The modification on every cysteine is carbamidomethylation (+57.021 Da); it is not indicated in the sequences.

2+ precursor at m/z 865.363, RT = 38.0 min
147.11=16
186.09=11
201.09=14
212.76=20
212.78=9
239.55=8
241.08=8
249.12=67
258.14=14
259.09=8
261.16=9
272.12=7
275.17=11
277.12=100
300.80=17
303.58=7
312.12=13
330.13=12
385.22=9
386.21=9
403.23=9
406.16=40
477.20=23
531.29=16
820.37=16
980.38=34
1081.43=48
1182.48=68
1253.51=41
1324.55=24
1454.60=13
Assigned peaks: y1 (147.11) | y2 (275.17) | y3 (403.23) | y4 (531.29) | y6 (820.37) | y7 (980.38) | y8 (1081.43) | y9 (1182.48) | y10 (1253.51) | y11 (1324.55) | b2 (277.12) | b3 (406.16) | b4 (477.20) | y2-NH3 (258.14) | y3-H2O (385.22) | y3-NH3 (386.21) | a2 (249.12) | EA internal (201.09) | EE-H2O internal (241.08) | EE internal (259.09) | EAA internal (272.12) | EEA-H2O internal (312.12) | EEA internal (330.13)
Ranked matches:
  FEEAATTCCEQQQK	0.99
PTMs: only the fixed ones
Monoisotopic mass: 1728.7083 Da
Explained intensity: 87%
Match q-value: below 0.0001
Source protein: Afamin (Afm, P36953)
Residues the ladder does not order: F1-E2, C9-E10

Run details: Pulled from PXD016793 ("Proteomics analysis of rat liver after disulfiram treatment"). The sample under study is from Rattus norvegicus. The sample: strain: Sprague-Dawley; material: liver; treatment: disulfiram; dose: 100 mg/kg body weight; medium: standard diet; time: 12 weeks. Proteins were cut into peptides with trypsin. Instrument and fragmentation method: Q Exactive, HCD.